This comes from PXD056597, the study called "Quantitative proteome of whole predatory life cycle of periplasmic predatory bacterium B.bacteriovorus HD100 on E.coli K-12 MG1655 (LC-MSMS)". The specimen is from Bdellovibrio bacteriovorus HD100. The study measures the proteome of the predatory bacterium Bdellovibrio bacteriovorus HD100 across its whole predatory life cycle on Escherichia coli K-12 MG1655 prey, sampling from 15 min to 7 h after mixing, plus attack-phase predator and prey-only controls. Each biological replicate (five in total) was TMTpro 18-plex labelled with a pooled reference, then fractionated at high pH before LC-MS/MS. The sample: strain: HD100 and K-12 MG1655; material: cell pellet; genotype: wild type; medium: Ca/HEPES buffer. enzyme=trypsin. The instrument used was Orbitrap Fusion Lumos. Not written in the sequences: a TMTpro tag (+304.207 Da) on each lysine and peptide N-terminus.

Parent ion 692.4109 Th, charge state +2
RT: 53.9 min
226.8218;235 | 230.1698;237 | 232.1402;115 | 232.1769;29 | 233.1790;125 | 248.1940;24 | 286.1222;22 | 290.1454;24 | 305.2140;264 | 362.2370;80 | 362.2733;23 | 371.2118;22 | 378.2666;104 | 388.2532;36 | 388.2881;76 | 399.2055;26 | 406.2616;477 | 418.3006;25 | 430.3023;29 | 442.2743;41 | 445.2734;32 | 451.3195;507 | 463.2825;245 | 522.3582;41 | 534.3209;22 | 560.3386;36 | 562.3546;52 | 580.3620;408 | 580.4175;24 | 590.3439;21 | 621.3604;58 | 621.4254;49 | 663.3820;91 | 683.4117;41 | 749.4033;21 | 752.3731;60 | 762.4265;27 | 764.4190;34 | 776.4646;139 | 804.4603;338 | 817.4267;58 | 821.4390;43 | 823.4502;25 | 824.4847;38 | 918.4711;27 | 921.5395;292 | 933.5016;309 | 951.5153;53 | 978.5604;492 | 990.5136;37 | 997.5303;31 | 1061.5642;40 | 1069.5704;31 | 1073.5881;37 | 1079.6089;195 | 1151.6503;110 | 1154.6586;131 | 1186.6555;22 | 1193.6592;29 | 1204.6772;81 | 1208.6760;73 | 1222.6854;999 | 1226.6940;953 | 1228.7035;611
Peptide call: TGPMIEK [98%]
Modifications: only the fixed ones | Molecular formula: C49[13C]14H108N10[15N]4O17S | Calculated monoisotopic mass: 1382.8089 Da | Precursor error: -1.2 ppm | Share of listed intensity explained: 43% | Cleavages seen: 5 of 6 | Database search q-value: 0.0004 | Protein's organism: Bdellovibrio bacteriovorus | Order taken from the database: M4-I5
Peak labels: int(GPM) (286.1222) | intact tag (305.2140) | a1+ (378.2666) | int(GPMI) (399.2055) | b1+ (406.2616) | b2-H2O+ (445.2734) | y1+ (451.3195) | b2+ (463.2825) | b3+ (560.3386) | y2-H2O+ (562.3546) | y2+ (580.3620) | prec-H2O++ (683.4117) | a5+ (776.4646) | b5+ (804.4603) | y4+ (824.4847) | y5+ (921.5395) | b6+ (933.5016) | y6+ (978.5604)